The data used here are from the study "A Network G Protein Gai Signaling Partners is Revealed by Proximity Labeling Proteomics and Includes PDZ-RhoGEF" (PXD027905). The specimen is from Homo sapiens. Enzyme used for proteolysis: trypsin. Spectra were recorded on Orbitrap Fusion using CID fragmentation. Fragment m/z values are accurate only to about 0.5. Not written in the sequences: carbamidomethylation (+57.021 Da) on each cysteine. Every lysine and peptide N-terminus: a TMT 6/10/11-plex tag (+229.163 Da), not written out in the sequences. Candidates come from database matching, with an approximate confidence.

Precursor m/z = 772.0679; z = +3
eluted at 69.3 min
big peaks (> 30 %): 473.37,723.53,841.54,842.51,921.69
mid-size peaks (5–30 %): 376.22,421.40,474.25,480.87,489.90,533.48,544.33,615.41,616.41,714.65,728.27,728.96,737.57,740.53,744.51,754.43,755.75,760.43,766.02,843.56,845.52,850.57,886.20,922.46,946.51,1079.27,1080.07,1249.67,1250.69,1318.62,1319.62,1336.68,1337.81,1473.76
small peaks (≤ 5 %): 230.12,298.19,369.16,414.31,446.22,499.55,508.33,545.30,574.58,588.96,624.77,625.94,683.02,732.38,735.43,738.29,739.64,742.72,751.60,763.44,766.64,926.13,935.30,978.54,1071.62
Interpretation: SEQGTLTSSESHPEAAPK (0.99)
Error: -1.5 ppm | From protein: Disks large-associated protein 4 (DLGAP4, Q9Y2H0) | Location: 644-661 | Taxon: Homo sapiens
Explained peaks: 376.22 y1, 421.40 y6 2+, 446.22 b2, 473.37 y2, 474.25 y2 isotope, 489.90 y7 2+, 533.48 y8 2+, 544.33 y3, 545.30 y3 isotope, 588.96 y9-H2O 2+, 615.41 y4, 728.27 b12-H2O 2+, 732.38 b5, 735.43 y12 2+, 737.57 b12 2+, 744.51 y5, 766.02 precursor-H2O 3+, 841.54 y6, 845.52 b6, 850.57 b14 2+, 886.20 b15 2+, 921.69 b16 2+, 926.13 y16-H2O 2+, 935.30 y16 2+, 946.51 b7, 978.54 y7, 1249.67 b10, 1250.69 b10 isotope, 1318.62 b11-H2O, 1336.68 b11, 1337.81 b11 isotope, 1473.76 b12